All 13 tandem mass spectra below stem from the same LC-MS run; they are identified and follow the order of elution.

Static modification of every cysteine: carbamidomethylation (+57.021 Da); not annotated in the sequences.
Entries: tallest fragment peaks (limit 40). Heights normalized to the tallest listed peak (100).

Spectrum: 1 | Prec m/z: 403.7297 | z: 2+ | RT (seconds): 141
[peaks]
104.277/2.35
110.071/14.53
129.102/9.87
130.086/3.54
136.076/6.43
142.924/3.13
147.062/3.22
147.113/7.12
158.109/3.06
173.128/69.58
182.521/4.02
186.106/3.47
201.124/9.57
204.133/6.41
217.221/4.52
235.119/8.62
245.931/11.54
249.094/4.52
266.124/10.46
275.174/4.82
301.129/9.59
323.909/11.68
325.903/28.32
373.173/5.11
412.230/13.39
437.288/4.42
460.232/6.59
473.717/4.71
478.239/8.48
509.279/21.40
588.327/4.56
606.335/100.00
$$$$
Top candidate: SLPPHQK
How sure: very strong, 99%
Chemical formula: C36H59N11O10; Calculated mass: 805.4446 Da
Explained peaks:
immonium H	110.07
y1-H2O	129.10
y1-NH3	130.09
y1	147.11
a2	173.13
b2	201.12
internal PH	235.12
internal HQ	266.12
y2	275.17
y3	412.23
internal PPHQ	460.23
y4	509.28
y5	606.34

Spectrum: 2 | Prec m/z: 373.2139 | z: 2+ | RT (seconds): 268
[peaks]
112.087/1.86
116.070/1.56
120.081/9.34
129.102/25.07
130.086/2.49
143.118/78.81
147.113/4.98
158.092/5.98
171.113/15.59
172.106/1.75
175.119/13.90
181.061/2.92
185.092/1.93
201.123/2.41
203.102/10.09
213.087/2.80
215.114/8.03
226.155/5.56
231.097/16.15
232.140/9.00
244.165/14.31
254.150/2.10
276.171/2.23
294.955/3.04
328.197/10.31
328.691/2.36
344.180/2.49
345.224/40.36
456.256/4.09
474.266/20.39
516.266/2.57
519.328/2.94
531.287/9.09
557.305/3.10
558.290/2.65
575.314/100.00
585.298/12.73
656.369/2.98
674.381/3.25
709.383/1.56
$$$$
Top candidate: AVTELGR
How sure: very strong, 99%
Chemical formula: C31H56N10O11; Calculated mass: 744.4130 Da
Explained peaks:
immonium R-NH3	112.09
a2	143.12
y1-NH3	158.09
b2	171.11
y1	175.12
internal VT	201.12
internal TE-CO	203.10
internal TE-H2O	213.09
y2-NH3	215.11
internal TE	231.10
y2	232.14
a3	244.17
b3-H2O	254.15
y3-NH3	328.20
y6-H2O 2+	328.69
internal TEL	344.18
y3	345.22
y4-H2O	456.26
y4	474.27
y5-H2O	557.31
y5-NH3	558.29
y5	575.31
y6-H2O	656.37
y6	674.38

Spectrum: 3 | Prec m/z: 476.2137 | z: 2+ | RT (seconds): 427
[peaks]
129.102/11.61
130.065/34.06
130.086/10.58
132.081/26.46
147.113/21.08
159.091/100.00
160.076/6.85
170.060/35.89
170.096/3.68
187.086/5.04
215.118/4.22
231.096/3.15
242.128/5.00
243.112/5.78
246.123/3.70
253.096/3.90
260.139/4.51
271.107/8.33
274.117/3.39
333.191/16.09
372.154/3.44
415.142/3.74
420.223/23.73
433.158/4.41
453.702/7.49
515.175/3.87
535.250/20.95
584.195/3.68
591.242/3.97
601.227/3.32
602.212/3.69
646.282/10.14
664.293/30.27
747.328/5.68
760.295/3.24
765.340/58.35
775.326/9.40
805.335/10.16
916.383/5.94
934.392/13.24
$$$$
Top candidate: WTEDSWK
How sure: very strong, 99%
Chemical formula: C44H58N10O14; Calculated mass: 950.4134 Da
Explained peaks:
y1-H2O	129.10
y1-NH3	130.09
y1	147.11
immonium W	159.09
internal TE	231.10
internal SW-CO	246.12
a2	260.14
internal SW	274.12
y2	333.19
y3	420.22
internal TEDS	433.16
y4	535.25
b5-H2O	601.23
y5-H2O	646.28
y5	664.29
y6-H2O	747.33
y6	765.34

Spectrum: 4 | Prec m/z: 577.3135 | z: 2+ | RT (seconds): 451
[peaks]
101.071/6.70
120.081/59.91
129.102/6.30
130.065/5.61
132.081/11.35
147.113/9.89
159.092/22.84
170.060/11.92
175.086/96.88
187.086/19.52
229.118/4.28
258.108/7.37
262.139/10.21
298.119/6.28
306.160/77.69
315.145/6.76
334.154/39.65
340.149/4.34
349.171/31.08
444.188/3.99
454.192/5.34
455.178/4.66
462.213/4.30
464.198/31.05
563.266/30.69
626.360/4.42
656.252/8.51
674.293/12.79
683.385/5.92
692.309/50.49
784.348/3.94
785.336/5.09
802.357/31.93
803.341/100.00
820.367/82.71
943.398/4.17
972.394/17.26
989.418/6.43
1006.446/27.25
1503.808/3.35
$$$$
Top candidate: VEELGPPSAVR
How sure: strong, 90%
Chemical formula: C50H84N14O17; Calculated mass: 1152.6139 Da
Explained peaks:
b2	229.12
b3-H2O	340.15
y6	626.36
y7	683.39

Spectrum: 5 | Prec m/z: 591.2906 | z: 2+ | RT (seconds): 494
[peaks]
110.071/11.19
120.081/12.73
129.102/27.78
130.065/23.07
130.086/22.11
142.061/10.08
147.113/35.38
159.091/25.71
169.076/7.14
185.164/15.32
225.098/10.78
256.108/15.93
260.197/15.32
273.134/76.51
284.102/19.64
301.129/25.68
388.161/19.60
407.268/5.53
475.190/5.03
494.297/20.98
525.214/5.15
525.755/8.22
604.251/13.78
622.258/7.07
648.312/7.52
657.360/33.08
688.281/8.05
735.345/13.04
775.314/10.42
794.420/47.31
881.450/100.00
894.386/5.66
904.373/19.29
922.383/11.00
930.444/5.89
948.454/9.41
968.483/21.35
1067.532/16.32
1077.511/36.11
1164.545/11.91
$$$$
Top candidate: NWSHYSFLK
How sure: very strong, 99%
Chemical formula: C57H76N14O14; Calculated mass: 1180.5665 Da
Explained peaks:
immonium H	110.07
immonium F	120.08
y1-H2O	129.10
y1-NH3	130.09
y1	147.11
immonium W	159.09
internal SH	225.10
y2	260.20
a2	273.13
b2-NH3	284.10
b2	301.13
b3	388.16
y3	407.27
internal SHYS	475.19
y4	494.30
y8-NH3 2+	525.76
y5	657.36
b5	688.28
b6	775.31
y6	794.42
y7	881.45
a7	894.39
b7-H2O	904.37
b7	922.38
y8	1067.53

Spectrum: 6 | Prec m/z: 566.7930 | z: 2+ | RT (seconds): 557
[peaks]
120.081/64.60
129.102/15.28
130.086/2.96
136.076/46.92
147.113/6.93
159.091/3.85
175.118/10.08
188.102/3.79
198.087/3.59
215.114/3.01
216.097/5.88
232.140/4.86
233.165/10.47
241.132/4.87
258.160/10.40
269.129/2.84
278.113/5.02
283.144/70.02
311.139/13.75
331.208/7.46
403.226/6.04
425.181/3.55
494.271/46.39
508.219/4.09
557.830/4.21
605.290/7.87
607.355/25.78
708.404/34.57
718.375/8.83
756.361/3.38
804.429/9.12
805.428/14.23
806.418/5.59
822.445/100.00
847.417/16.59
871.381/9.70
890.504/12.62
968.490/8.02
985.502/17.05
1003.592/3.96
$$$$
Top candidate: FYNTIYVGR
How sure: very strong, 99%
Chemical formula: C54H77N13O14; Calculated mass: 1131.5713 Da
Explained peaks:
immonium F	120.08
immonium Y	136.08
y1	175.12
internal NT-CO	188.10
internal NT-H2O	198.09
y2-NH3	215.11
internal NT	216.10
y2	232.14
internal YN	278.11
a2	283.14
b2	311.14
y3	331.21
b3	425.18
y4	494.27
b4-H2O	508.22
y5	607.36
y6	708.40
y7-H2O	804.43
y7	822.45
y8-NH3	968.49
y8	985.50

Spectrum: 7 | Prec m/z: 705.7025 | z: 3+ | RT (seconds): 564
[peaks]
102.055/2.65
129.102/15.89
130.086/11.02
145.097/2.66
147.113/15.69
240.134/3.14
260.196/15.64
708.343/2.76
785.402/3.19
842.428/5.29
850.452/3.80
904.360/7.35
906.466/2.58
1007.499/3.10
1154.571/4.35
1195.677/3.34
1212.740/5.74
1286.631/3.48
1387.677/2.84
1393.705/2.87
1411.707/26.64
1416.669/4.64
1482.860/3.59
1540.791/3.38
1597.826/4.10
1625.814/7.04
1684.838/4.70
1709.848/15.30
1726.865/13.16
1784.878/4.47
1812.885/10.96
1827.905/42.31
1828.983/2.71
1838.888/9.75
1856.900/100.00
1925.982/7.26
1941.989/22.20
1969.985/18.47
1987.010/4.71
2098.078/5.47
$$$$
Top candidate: ATDETDRDIIREPLTELK
How sure: strong, 90%
Chemical formula: C89H151N25O34; Calculated mass: 2114.0855 Da
Explained peaks:
immonium E	102.06
y1-H2O	129.10
y1-NH3	130.09
a2	145.10
y1	147.11
y2	260.20
b12 2+	708.34
b8	904.36
b11	1286.63
y12	1482.86
b14	1625.81
b15-NH3	1709.85
b15	1726.87
b16-NH3	1838.89
y16-NH3	1925.98

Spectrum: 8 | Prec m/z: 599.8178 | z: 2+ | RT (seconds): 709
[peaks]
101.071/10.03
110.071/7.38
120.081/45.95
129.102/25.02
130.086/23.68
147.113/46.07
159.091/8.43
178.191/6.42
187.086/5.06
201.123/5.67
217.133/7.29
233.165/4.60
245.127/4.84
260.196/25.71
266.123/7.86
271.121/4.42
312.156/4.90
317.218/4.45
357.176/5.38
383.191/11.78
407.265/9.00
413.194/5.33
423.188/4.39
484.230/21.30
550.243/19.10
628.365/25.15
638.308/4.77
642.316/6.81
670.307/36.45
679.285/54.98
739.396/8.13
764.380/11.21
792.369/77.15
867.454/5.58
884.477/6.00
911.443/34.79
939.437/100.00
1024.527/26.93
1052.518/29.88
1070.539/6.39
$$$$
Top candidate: MRFDEIFLK
How sure: very strong, 99%
Chemical formula: C56H87N13O14S; Calculated mass: 1197.6216 Da
Explained peaks:
immonium F	120.08
y1-H2O	129.10
y1-NH3	130.09
y1	147.11
y2	260.20
b2-NH3	271.12
y3	407.27
b4	550.24
b5	679.29
b6	792.37
a7	911.44
b7	939.44
a8	1024.53
b8	1052.52

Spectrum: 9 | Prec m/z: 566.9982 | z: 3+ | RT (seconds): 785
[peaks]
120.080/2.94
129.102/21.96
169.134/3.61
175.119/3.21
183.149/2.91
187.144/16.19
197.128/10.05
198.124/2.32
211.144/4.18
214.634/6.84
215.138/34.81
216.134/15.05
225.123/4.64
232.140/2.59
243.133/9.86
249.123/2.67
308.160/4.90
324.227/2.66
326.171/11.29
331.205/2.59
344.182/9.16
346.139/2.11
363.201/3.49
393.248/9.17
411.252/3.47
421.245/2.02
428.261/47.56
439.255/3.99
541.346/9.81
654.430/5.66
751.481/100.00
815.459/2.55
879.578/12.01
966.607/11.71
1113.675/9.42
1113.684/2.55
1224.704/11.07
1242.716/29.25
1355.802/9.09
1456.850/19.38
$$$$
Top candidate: ELTIEFSKPLLPVGR
How sure: very strong, 99%
Chemical formula: C79H131N19O22; Calculated mass: 1697.9716 Da
Explained peaks:
immonium F	120.08
internal PV-CO	169.13
y1	175.12
internal PL-CO	183.15
internal PV	197.13
internal SK-H2O	198.12
internal PL	211.14
y4 2+	214.63
a2	215.14
internal SK	216.13
b2-H2O	225.12
y2	232.14
b2	243.13
internal PLL	324.23
b3-H2O	326.17
y3	331.21
b3	344.18
internal FSK	363.20
y4	428.26
b4-H2O	439.26
y5	541.35
y6	654.43
y7	751.48
y8	879.58
y9	966.61
y10	1113.68
y11-H2O	1224.70
y11	1242.72
y12	1355.80
y13	1456.85

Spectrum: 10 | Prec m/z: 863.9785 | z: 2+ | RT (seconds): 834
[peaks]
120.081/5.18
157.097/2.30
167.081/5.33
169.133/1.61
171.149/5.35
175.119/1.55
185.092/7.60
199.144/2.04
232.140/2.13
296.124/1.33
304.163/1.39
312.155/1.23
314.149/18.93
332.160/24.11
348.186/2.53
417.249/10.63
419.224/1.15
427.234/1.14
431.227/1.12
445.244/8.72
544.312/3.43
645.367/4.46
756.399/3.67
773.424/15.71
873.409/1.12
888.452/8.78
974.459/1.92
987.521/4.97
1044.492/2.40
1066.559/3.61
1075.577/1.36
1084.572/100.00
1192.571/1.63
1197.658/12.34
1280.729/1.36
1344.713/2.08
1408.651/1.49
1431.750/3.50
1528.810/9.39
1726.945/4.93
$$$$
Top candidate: VVPSFLPVDQGGSLVGR
How sure: very strong, 99%
Chemical formula: C78H127N21O23; Calculated mass: 1725.9414 Da
Explained peaks:
immonium F	120.08
internal VG	157.10
internal PS-H2O	167.08
a2	171.15
y1	175.12
internal PS	185.09
b2	199.14
y2	232.14
internal PVD	312.16
internal PSF-H2O	314.15
internal PSF	332.16
internal VPSF	431.23
internal PSFL	445.24
y7	645.37
y8-NH3	756.40
y8	773.42
y9	888.45
y10	987.52
y11-H2O	1066.56
y11	1084.57
y12	1197.66
y13	1344.71
y14	1431.75
y15	1528.81
precursor	1726.95

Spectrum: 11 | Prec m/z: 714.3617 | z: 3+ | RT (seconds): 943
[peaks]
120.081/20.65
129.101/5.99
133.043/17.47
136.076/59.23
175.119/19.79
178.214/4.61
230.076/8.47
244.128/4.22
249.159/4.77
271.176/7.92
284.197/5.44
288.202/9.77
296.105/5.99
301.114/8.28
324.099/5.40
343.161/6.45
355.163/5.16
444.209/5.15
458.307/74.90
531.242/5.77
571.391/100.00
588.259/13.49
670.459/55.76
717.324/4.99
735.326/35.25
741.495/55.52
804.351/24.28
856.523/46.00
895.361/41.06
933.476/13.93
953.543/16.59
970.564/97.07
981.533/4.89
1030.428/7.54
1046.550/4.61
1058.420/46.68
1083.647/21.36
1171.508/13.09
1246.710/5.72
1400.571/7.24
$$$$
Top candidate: KDEASGFCYLNDAVLGILR
How sure: very strong, 99%
Chemical formula: C94H149N25O30S; Calculated mass: 2140.0623 Da
Explained peaks:
immonium F	120.08
immonium C(cam)	133.04
immonium Y	136.08
y1	175.12
internal ND	230.08
b2	244.13
y2-NH3	271.18
internal AVL	284.20
y2	288.20
internal CY-CO	296.11
internal NDA	301.11
internal CY	324.10
internal LND	343.16
b3-H2O	355.16
b4	444.21
y4	458.31
b5	531.24
y5	571.39
b6	588.26
y6	670.46
b7-H2O	717.32
b7	735.33
y7	741.50
y8	856.52
b8	895.36
y9-NH3	953.54
y9	970.56
a9	1030.43
b9	1058.42
y10	1083.65
b10	1171.51
y11	1246.71
b12	1400.57

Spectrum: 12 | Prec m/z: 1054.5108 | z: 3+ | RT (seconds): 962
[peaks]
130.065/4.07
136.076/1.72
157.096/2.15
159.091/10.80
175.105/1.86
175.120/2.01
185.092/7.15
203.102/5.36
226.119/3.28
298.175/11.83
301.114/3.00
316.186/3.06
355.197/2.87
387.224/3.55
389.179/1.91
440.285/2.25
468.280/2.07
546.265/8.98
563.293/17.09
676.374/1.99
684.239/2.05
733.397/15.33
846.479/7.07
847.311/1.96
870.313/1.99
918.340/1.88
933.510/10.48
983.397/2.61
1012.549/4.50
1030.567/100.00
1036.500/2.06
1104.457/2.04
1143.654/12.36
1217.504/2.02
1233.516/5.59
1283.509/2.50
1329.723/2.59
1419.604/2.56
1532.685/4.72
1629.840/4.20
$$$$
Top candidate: TTLAYGDMNHEWIGNEWLPSLGLPQYR
How sure: very strong, 99%
Chemical formula: C144H209N37O42S; Calculated mass: 3160.5077 Da
Explained peaks:
immonium Y	136.08
immonium W	159.09
a2	175.11
y1	175.12
b2-H2O	185.09
b2	203.10
internal PQ	226.12
b3-H2O	298.18
internal GNE	301.11
b3	316.19
internal PSLG	355.20
b4	387.22
internal PQY	389.18
internal PSLGL	468.28
y4-NH3	546.27
y4	563.29
y5	676.37
y6	733.40
y7	846.48
y8	933.51
y9-H2O	1012.55
y9	1030.57
y10	1143.65
b11	1233.52
y11	1329.72
b12	1419.60
b13	1532.69
y14	1629.84

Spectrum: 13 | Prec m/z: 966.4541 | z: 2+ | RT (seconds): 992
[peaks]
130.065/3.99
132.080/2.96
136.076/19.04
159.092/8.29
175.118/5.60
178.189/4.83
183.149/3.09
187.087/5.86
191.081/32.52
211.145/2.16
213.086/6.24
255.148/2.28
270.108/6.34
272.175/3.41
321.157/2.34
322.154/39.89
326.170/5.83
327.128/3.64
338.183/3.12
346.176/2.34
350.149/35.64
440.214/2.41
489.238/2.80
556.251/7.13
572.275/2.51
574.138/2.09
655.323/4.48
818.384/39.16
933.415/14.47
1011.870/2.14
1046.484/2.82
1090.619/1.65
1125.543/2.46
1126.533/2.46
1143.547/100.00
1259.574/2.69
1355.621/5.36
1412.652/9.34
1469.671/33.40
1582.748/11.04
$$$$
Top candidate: YWLGGPDPLDYVSMYR
How sure: very strong, 99%
Chemical formula: C91H126N20O25S; Calculated mass: 1930.8924 Da
Explained peaks:
immonium Y	136.08
immonium W	159.09
y1	175.12
internal PL-CO	183.15
internal PL	211.15
internal PD	213.09
internal GPD	270.11
y2-NH3	321.16
a2	322.15
internal DPL	326.17
internal GGPD	327.13
y2	338.18
b2	350.15
y4	556.25
y9 2+	572.28
y5	655.32
y6	818.38
y7	933.42
y8	1046.48
y9-H2O	1125.54
y9-NH3	1126.53
y9	1143.55
b11-H2O	1259.57
y11	1355.62
y12	1412.65
y13	1469.67
y14	1582.75

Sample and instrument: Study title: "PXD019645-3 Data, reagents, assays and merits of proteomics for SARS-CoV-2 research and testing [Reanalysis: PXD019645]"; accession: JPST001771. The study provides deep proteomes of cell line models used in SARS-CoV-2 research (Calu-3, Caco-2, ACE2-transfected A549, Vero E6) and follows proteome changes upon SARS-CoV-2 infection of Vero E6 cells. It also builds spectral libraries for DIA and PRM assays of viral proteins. Proteins were proteolysed with trypsin. Run on Orbitrap Fusion Lumos.